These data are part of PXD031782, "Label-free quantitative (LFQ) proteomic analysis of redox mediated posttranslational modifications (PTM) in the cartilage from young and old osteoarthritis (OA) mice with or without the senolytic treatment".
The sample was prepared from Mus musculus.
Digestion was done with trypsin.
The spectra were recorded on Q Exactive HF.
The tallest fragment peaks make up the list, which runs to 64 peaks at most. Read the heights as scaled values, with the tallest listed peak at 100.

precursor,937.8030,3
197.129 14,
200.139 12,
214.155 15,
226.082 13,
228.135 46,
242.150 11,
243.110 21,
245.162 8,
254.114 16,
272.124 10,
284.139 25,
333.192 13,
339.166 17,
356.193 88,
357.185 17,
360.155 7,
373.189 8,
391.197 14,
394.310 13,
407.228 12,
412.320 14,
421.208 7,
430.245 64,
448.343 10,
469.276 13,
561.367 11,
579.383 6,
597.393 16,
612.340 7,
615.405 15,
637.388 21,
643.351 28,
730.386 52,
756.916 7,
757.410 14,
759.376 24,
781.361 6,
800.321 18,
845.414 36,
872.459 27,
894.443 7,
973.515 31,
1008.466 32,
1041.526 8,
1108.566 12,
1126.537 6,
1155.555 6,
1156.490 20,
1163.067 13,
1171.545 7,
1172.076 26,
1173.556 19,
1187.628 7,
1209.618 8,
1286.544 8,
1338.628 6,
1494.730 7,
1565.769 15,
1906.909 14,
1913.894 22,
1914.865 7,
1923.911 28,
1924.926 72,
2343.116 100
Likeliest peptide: LNQLPSSFPFDNLETLTLTNNPWK with a sodium ion in place of a proton (+21.982 Da); the site is not settled
Assignment confidence: 0.40
Neutral mass: 2810.387 Da
Peak labels: 200.14 = a2, 214.16 = internal-QL-CO, 228.14 = b2, 242.15 = internal-QL, 243.11 = internal-NQ, 254.11 = internal-PSS-H2O, 272.12 = internal-PSS, 284.14 = internal-PW, 333.19 = y2, 339.17 = b3-NH3, 356.19 = b3, 360.16 = internal-PFD, 430.25 = y3, 469.28 = b4, 759.38 = y6, 872.46 = y7, 973.52 = y8, 1163.07 = y20-H2O^2, 1172.08 = y20^2, 1187.63 = y10, 1565.77 = y13, 1906.91 = y16-H2O, 1924.93 = y16, 2343.12 = y20